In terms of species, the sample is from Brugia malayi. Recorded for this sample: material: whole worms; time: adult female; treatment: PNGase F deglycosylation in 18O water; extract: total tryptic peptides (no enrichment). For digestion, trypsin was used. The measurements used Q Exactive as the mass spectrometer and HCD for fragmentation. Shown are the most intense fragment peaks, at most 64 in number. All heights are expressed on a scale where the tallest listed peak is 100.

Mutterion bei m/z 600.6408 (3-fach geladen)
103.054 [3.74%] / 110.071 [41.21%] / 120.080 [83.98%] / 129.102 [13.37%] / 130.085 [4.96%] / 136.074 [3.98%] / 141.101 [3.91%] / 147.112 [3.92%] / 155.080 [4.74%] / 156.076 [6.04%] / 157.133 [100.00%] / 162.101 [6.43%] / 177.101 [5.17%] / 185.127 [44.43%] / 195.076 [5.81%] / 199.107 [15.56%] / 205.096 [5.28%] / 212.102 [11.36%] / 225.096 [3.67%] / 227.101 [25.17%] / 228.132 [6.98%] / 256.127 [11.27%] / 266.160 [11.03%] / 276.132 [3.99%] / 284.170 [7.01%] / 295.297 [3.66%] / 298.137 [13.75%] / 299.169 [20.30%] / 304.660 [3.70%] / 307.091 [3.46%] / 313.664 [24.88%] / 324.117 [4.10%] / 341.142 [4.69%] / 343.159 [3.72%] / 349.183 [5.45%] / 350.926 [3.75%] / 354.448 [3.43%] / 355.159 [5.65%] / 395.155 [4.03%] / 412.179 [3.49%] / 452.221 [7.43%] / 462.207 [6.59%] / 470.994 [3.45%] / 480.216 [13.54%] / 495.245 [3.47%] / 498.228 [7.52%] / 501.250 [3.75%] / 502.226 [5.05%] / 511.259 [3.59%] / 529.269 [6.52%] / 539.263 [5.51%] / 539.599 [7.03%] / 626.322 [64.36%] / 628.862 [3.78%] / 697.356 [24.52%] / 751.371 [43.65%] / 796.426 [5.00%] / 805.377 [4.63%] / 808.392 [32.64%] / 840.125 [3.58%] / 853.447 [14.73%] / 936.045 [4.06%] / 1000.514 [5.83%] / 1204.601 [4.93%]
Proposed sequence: AINPEAGFFGVAPGTSHK
Confidence in the match: 0.99
Other contenders: nothing close
Mods: none; Calculated mass: 1798.9002 Da; Matched intensity: 88%; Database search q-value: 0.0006; Source protein: Phosphoenolpyruvate carboxykinase [GTP] (bma-pck-1, A0A0J9XT10); Residues: 395-412; Observed mass: 1798.901 Da; Termini: one end was not made by the enzyme; Residues whose order the peaks leave open: A1-I2, P4-A6, G7-F8, G14-S16
Interpreted peaks:
103.054 [3.74%] = unassigned / 110.071 [41.21%] = immonium H / 120.080 [83.98%] = immonium F / 129.102 [13.37%] = y1-H2O / 130.085 [4.96%] = y1-NH3 / 136.074 [3.98%] = unassigned / 141.101 [3.91%] = unassigned / 147.112 [3.92%] = y1 / 155.080 [4.74%] = internal PG / 156.076 [6.04%] = unassigned / 157.133 [100.00%] = a2 / 162.101 [6.43%] = unassigned / 177.101 [5.17%] = y3-H2O^2 / 185.127 [44.43%] = b2 / 195.076 [5.81%] = unassigned / 199.107 [15.56%] = internal PE-CO / 205.096 [5.28%] = internal GF / 212.102 [11.36%] = internal NP / 225.096 [3.67%] = internal SH / 227.101 [25.17%] = internal PE / 228.132 [6.98%] = internal IN / 256.127 [11.27%] = internal PGT / 266.160 [11.03%] = y2-H2O / 276.132 [3.99%] = internal AGF / 284.170 [7.01%] = y2 / 295.297 [3.66%] = unassigned / 298.137 [13.75%] = internal PEA / 299.169 [20.30%] = b3 / 304.660 [3.70%] = y6-H2O^2 / 307.091 [3.46%] = unassigned / 313.664 [24.88%] = y6^2 / 324.117 [4.10%] = unassigned / 341.142 [4.69%] = internal NPE / 343.159 [3.72%] = internal PGTS / 349.183 [5.45%] = y7^2 / 350.926 [3.75%] = unassigned / 354.448 [3.43%] = unassigned / 355.159 [5.65%] = internal PEAG / 395.155 [4.03%] = unassigned / 412.179 [3.49%] = internal NPEA / 452.221 [7.43%] = unassigned / 462.207 [6.59%] = unassigned / 470.994 [3.45%] = unassigned / 480.216 [13.54%] = internal PGTSH / 495.245 [3.47%] = unassigned / 498.228 [7.52%] = unassigned / 501.250 [3.75%] = y15^3 / 502.226 [5.05%] = internal PEAGF / 511.259 [3.59%] = y5-H2O / 529.269 [6.52%] = y5 / 539.263 [5.51%] = y16^3 / 539.599 [7.03%] = y16^3 isotope / 626.322 [64.36%] = y6 / 628.862 [3.78%] = unassigned / 697.356 [24.52%] = y7 / 751.371 [43.65%] = y15^2 / 796.426 [5.00%] = y8 / 805.377 [4.63%] = unassigned / 808.392 [32.64%] = y16^2 / 840.125 [3.58%] = unassigned / 853.447 [14.73%] = y9 / 936.045 [4.06%] = unassigned / 1000.514 [5.83%] = y10 / 1204.601 [4.93%] = y12